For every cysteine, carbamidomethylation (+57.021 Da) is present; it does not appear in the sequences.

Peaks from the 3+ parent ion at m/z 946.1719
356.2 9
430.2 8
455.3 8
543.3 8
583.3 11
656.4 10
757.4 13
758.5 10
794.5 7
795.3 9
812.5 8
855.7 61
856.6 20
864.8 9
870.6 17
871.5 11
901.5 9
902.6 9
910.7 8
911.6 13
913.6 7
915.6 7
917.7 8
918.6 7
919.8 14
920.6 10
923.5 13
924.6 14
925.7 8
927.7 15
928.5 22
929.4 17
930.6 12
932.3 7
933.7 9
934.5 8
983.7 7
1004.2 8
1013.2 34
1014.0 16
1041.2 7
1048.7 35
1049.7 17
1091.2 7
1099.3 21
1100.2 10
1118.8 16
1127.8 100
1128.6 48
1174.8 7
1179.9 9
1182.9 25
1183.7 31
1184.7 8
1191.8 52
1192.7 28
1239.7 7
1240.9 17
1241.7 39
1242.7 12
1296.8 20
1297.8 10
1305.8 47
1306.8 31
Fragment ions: y(4) 430.2, y(5) +L 543.3, y(6) +L 656.4, y(7) +T 757.4, y(8) +L 870.6, y(9) +L 983.7, y(11) +EE 1241.7, y(15)++ 855.7, y(18)++ +EGE 1013.2, y(19)++ +A 1048.7, y(20)++ +T 1099.3, y(21)++ +G 1127.8, y(22)++ +Q 1191.8, y(24)++ +EV 1305.8, b(3) +IIE 356.2, b(4) +V 455.3, b(5) +Q 583.3, b(8) +GTA 812.5, b(17)++ 927.7, b(20)++ +LLT 1091.2, b(23)++ +LLA 1239.7, y(18)-H2O++ 1004.2, y(21)-H2O++ 1118.8, b(8)-H2O 794.5, b(9)-H2O 923.5, a(9) 913.6, y(8) isotope 871.5, y(11) isotope 1242.7
Hits:
1) IIEVQGTAEGEPFSHEELLTLLALAR (99%)
Modified residues: none
Theoretical neutral mass: 2835.5018 Da
Error: -2.8 ppm
Explained intensity: 53%
Bonds covered: 16 of 25
Measured neutral mass: 2835.494 Da
Order not shown by the fragments: E9-E11, P12-H15, L24-R26

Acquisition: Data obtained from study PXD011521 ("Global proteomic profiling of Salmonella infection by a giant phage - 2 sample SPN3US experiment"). The proteins had been digested by trypsin. The data come from LTQ Orbitrap Velos. Low-resolution MS/MS; allow 0.5 m/z on fragment masses.